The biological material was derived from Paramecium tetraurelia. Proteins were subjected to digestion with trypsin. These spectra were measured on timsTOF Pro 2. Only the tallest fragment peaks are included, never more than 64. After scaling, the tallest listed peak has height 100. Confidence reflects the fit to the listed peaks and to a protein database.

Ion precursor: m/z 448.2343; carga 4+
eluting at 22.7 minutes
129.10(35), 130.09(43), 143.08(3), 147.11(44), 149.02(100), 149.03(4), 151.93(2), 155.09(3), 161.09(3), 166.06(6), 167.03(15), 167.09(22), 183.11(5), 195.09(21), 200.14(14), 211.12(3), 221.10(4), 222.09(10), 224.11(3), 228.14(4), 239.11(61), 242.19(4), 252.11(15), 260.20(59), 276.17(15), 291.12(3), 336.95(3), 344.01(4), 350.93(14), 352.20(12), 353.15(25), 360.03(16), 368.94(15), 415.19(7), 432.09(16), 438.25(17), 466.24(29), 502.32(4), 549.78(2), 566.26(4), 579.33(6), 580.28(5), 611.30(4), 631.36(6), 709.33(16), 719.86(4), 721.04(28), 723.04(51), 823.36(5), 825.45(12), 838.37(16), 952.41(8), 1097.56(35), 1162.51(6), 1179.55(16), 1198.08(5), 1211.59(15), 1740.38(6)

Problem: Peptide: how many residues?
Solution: Its length is 15 residues.

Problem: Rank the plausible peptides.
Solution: ITHNINGNTH(cam)ELEIK (prob. 0.90)

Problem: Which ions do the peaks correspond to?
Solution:
| m/z | ion |
|---|---|
| 129.10 | y1-18 |
| 130.09 | y1-17 |
| 147.11 | y1 |
| 242.19 | y2-18 |
| 260.20 | y2 |
| 352.20 | b3 |
| 353.15 | int(THN) |
| 438.25 | a4 |
| 466.24 | b4 |
| 502.32 | y4 |
| 566.26 | int(H(cam)ELE) |
| 579.33 | b5 |
| 580.28 | b10^2+ |
| 631.36 | y5 |
| 719.86 | y12^2+ |
| 825.45 | y6 |
| 1097.56 | y9 |
| 1211.59 | y10 |

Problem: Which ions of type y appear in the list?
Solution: y1, y2, y4, y5, y6, y9, y10 and y12.